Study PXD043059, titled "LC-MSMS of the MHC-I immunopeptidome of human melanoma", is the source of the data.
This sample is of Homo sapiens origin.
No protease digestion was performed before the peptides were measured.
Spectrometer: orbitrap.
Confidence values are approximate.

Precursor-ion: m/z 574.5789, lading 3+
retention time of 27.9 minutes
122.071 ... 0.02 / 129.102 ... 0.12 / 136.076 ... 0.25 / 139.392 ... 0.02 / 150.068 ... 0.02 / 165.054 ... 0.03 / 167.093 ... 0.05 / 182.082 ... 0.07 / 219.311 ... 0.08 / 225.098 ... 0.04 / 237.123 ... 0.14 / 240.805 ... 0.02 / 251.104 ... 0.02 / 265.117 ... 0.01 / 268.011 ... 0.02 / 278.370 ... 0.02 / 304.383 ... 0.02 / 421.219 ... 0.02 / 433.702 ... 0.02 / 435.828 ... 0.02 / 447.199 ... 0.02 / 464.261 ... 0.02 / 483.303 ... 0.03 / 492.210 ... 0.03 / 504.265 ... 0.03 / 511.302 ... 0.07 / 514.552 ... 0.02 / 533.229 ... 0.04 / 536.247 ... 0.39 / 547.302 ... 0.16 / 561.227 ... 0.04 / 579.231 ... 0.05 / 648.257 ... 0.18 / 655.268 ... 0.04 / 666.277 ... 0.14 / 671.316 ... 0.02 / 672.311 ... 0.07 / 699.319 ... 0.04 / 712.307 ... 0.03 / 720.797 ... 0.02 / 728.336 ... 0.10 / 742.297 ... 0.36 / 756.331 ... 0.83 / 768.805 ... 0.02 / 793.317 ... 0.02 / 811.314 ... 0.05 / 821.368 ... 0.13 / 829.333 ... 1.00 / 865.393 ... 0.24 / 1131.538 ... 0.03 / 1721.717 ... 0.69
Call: TYRDYGHSSSRDDY
Probability: 99%
Mass error: +4.1 ppm
Share of listed intensity explained: 69%
Measured neutral mass: 1720.715 Da
Residues the ladder does not order: T1-Y2, S10-D13
Fragment matches: 182.082 is y1 | 655.268 is y5 | 742.297 is y6 | 829.333 is y7 | 265.117 is b2 | 421.219 is b3 | 536.247 is b4 | 699.319 is b5 | 756.331 is b6 | 447.199 is b7²⁺ | 811.314 is y7-H2O | 720.797 is y12-NH3²⁺ | 237.123 is a2 | 671.316 is a5 | 728.336 is a6 | 1721.717 is parent | 225.098 is internal HS | 136.076 is Y immonium